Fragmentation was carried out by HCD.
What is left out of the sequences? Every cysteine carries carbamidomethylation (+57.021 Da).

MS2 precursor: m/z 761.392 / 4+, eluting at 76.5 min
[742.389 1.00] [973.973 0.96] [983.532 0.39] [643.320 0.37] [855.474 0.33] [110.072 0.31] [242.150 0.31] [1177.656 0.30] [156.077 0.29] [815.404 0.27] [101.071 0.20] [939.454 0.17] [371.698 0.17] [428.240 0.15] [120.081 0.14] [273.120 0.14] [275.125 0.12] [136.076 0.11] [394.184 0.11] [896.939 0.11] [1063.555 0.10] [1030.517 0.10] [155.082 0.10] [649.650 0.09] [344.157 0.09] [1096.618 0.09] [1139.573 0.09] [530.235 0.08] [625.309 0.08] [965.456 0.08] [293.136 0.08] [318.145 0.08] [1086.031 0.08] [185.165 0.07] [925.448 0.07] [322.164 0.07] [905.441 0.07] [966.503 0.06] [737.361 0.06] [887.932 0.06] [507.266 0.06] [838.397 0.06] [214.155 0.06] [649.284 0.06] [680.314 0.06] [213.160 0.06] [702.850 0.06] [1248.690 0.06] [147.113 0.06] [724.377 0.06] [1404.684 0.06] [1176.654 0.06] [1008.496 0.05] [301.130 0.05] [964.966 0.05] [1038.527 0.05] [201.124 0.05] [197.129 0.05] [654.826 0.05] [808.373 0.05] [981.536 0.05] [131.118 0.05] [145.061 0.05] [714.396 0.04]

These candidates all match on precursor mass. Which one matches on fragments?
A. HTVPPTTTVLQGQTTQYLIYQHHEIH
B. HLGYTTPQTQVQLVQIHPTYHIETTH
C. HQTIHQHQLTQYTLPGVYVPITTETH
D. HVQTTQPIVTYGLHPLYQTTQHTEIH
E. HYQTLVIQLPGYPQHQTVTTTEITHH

E, that is, HYQTLVIQLPGYPQHQTVTTTEITHH. The matched b and y ions number 1 for A, 2 for B, 1 for C, 2 for D and 26 for E.

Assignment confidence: 0.99
Annotated peaks: y1 156.077, y2 293.136, y3 394.184, y4 507.266, y6 737.361, y8 939.454, y9 1038.527, y10 1139.573, y12 1404.684, y12^2 702.850, y14^2 815.404, y15^2 896.939, y16^2 925.448, y17^2 973.973, y17^3 649.650, y18^2 1030.517, b2 301.130, b4 530.235, b5 643.320, b5^2 322.164, b6 742.389, b6^2 371.698, b7 855.474, b7^2 428.240, b8 983.532, b9 1096.618, y2-H2O 275.125, y15-H2O^2 887.932, y17-H2O^2 964.966, y17-NH3^2 965.456, y19-NH3^2 1086.031, b5-H2O 625.309, b6-H2O 724.377, b8-NH3 966.503, a6 714.396, internal-PG 155.082, internal-LV-CO 185.165, internal-TV 201.124, internal-LV 213.160, internal-IQ-CO 214.155, internal-IQ 242.150, internal-PGY 318.145, internal-PGYPQH 680.314, imm(Q) 101.071, imm(H) 110.072, imm(Y) 136.076